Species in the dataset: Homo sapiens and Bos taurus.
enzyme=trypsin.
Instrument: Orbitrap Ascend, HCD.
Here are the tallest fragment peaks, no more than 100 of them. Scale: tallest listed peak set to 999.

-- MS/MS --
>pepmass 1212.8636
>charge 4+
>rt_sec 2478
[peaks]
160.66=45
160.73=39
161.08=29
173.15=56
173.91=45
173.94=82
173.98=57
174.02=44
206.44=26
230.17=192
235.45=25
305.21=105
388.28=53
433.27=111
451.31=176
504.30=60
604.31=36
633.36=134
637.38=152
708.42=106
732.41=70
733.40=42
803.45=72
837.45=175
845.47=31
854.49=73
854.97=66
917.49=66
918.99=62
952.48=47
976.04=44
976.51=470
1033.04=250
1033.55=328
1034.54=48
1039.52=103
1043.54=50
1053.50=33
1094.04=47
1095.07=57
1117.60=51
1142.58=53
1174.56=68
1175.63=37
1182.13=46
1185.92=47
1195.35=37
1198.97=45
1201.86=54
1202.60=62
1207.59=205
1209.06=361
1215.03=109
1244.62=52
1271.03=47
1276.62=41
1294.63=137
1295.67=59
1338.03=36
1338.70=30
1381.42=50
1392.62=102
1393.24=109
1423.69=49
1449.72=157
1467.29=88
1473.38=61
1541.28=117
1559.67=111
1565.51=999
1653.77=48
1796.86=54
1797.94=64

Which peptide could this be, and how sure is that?
(tmtpro)-QAEVANQETK(tmtpro)EDLPAENGETK(tmtpro)TEESPASDEAGEK(tmtpro), probability 99%

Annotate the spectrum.
451.31 y1+, 637.38 y3+, 708.42 y4+, 837.45 y5+, 952.48 y6+, 1039.52 y7+, 1207.59 y9+, 604.31 y9++, 1294.63 y10+, 1423.69 y11+, 1653.77 y13+, 1043.54 y14++, 1094.04 y15++, 433.27 b1+, 504.30 b2+, 633.36 b3+, 732.41 b4+, 803.45 b5+, 917.49 b6+, 854.49 b10++, 918.99 b11++, 976.51 b12++, 1033.04 b13++, 1142.58 b23+++, 1338.03 b29+++, 1276.62 y10-H2O+, 1034.54 y14-H2O++, 845.47 b10-H2O++, 305.21 cleaved tag

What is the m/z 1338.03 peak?
m/z 1338.03 is assigned as b29+++, that is, the first 29 residues (QAEVANQETKEDLPAENGETKTEESPASD), charge 3+.

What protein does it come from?
Non-histone chromosomal protein HMG-14 (HMGN1, P05114, Homo sapiens), residues 62 to 95.

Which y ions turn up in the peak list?
y1, y3, y4, y5, y6, y7, y9, y10, y11, y13, y14 and y15.